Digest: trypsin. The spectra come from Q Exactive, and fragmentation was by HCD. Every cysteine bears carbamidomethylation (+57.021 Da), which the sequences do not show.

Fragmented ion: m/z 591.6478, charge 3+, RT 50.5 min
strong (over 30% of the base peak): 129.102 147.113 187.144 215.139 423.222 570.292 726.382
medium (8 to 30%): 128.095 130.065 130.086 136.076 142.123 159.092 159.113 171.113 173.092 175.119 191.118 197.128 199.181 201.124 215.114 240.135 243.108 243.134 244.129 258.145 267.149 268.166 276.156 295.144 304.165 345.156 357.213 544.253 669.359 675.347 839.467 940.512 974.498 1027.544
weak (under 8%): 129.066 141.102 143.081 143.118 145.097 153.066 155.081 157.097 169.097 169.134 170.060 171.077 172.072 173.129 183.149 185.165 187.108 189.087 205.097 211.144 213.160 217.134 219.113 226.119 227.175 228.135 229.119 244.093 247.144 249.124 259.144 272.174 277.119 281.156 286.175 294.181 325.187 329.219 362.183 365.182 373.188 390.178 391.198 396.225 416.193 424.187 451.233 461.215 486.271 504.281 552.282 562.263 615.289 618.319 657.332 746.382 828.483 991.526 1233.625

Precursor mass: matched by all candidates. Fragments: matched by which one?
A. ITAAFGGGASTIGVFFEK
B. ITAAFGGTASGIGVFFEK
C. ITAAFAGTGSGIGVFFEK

Which one? A, ITAAFGGGASTIGVFFEK. b and y ion matches: 16 for A, 12 for B and 11 for C.

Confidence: confident
Fragment ions: 129.066 GA internal; 129.102 y1-H2O; 130.086 y1-NH3; 143.081 AA internal; 143.118 IG-CO internal; 145.097 TA-CO internal; 147.113 y1; 155.081 TA-H2O internal; 157.097 GV internal; 171.077 ST-H2O internal; 171.113 IG internal; 172.072 GGG internal; 173.092 TA internal; 187.144 a2; 189.087 ST internal; 191.118 AF-CO internal; 197.128 b2-H2O; 205.097 FG internal; 215.139 b2; 219.113 AF internal; 226.119 TAA-H2O internal; 243.108 GGGA internal; 244.129 TAA internal; 247.144 VF internal; 249.124 FE-CO internal; 258.145 y2-H2O; 267.149 FF-CO internal; 268.166 b3-H2O; 276.156 y2; 277.119 FE internal; 286.175 b3; 295.144 FF internal; 304.165 GVF internal; 329.219 a4; 357.213 b4; 391.198 TAAF internal; 423.222 y3; 424.187 FFE internal; 451.233 GVFF internal; 486.271 b5-H2O; 504.281 b5; 552.282 y4-H2O; 570.292 y4; 618.319 b7; 657.332 b8-H2O; 669.359 y5; 675.347 b8; 726.382 y6; 746.382 b9; 839.467 y7; 940.512 y8; 1027.544 y9